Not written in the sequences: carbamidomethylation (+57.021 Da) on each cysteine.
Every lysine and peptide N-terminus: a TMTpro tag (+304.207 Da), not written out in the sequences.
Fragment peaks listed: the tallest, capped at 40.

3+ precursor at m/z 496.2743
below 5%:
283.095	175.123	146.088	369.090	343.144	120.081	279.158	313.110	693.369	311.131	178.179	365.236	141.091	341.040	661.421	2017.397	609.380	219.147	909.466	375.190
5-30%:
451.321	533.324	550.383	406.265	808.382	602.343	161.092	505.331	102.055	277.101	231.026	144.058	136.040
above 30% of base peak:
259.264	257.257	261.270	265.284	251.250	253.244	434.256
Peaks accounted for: 451.321 is y1; 550.383 is y2; 434.256 is b1; 533.324 is b2; 808.382 is b4; 661.421 is y3-H2O; 406.265 is a1; 505.331 is a2; 102.055 is imm(E)
Candidates, best first:
  EVCDEVK | 0.99
Calculated monoisotopic mass: 1485.7994 Da; Error: +1.1 ppm; Matched intensity: 19%; Backbone bonds with an ion: 5 of 6; Observed mass: 1485.801 Da; Residues the ladder does not order: C3-D4

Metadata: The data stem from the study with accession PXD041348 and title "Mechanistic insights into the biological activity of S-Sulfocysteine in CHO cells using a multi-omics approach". This sample is of Cricetulus griseus origin. Conditions of this sample: run type: fraction series; strain: CHO-K1 GS; material: cells; extract: tryptic peptides, high pH reversed-phase fraction; fraction: fraction 1. The peptides result from digestion with trypsin. Instrument: timsTOF Pro.